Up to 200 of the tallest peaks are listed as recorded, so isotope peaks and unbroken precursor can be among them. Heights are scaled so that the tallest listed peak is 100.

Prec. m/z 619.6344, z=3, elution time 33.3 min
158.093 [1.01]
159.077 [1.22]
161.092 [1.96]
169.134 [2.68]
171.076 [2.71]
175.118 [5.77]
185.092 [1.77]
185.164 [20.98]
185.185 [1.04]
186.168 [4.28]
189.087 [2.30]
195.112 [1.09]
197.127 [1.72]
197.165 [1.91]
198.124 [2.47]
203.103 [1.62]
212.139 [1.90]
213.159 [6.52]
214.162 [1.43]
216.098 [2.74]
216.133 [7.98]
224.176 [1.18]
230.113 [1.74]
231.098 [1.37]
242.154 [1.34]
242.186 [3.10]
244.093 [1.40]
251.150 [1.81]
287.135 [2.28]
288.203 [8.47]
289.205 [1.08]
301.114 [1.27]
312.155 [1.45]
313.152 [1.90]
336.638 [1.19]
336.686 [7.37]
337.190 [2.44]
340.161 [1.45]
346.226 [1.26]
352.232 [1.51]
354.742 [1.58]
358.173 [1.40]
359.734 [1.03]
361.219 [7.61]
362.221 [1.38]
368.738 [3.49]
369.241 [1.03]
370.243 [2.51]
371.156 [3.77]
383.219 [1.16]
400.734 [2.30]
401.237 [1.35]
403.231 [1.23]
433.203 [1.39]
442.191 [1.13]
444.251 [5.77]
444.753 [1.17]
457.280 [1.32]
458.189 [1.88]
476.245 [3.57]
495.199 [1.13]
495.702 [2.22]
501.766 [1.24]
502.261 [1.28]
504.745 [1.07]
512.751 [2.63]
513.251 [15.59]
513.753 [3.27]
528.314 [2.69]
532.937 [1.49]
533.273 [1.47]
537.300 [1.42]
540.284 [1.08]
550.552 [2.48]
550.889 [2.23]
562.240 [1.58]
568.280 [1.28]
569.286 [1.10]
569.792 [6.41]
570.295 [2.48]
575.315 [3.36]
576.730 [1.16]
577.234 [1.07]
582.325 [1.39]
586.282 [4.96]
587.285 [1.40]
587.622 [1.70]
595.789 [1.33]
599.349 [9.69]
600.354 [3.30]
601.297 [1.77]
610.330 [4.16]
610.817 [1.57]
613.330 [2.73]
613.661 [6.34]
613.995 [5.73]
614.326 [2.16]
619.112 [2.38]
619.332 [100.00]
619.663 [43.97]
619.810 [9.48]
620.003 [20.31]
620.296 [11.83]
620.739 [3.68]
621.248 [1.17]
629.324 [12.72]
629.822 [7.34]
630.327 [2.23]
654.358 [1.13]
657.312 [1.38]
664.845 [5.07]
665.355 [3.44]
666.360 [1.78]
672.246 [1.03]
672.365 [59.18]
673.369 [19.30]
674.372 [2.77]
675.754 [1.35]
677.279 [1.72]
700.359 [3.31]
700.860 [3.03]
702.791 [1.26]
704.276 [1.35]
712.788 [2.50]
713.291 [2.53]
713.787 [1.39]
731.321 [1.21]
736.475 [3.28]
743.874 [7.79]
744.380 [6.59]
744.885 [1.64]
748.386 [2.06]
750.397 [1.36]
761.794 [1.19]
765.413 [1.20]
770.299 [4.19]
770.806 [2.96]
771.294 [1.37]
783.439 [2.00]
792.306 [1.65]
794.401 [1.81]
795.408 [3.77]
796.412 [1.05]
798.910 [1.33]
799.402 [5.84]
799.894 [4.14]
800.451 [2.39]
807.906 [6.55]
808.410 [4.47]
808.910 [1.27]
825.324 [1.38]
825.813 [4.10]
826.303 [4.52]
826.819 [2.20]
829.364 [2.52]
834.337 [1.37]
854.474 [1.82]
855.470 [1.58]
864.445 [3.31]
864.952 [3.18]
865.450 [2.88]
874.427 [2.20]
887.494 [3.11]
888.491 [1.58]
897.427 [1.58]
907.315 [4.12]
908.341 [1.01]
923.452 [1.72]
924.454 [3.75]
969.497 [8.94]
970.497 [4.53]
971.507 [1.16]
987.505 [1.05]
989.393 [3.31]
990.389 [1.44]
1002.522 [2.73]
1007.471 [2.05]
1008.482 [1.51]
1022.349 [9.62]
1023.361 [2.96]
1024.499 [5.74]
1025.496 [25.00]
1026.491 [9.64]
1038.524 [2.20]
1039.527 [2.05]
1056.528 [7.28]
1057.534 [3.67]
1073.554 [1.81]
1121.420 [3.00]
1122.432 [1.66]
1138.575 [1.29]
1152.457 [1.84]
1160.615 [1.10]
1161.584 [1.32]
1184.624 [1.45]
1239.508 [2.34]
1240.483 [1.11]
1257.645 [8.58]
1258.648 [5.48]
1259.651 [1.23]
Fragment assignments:
| m/z | ion |
|---|---|
| 175.118 | y1 |
| 433.203 | y3 |
| 562.240 | y4 |
| 677.279 | y5 |
| 792.306 | y6 |
| 907.315 | y7 |
| 1022.349 | y8 |
| 1121.420 | y9 |
| 702.791 | y12^2 |
| 736.475 | b7 |
| 368.738 | b7^2 |
| 158.093 | y1-17 |
| 287.135 | y2-17 |
| 359.734 | b7-18^2 |
| 369.241 | b7^2 isotope |
| 1023.361 | y8 isotope |
| 1122.432 | y9 isotope |
Likeliest peptide: KKPVPSVVDDDDEEER
P(correct): 90%
Error: +0.8 ppm | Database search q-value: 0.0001 | Neutral mass: 1855.881 Da
Likely co-fragmented peptide: KLQSAAPSADSKPVDVSR [z=3] - b2 242.186, y3 361.219, b3 370.243, y4 476.245, b5 528.314, y5 575.315, b6 599.349, y6 672.365, b9 854.474, y8 887.494, b10 969.497, y9 1002.522, b11 1056.528, y10 1073.554, b12 1184.624, y12 1257.645

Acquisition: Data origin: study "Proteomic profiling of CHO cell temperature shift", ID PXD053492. The sample was prepared from Cricetulus griseus. Conditions of this sample: strain: CHO-K1 (monoclonal antibody producing); material: cells; medium: SFM-II; treatment: 37 °C (no shift). Proteolysis was carried out with trypsin. Fragmentation: HCD; instrument: Orbitrap Eclipse.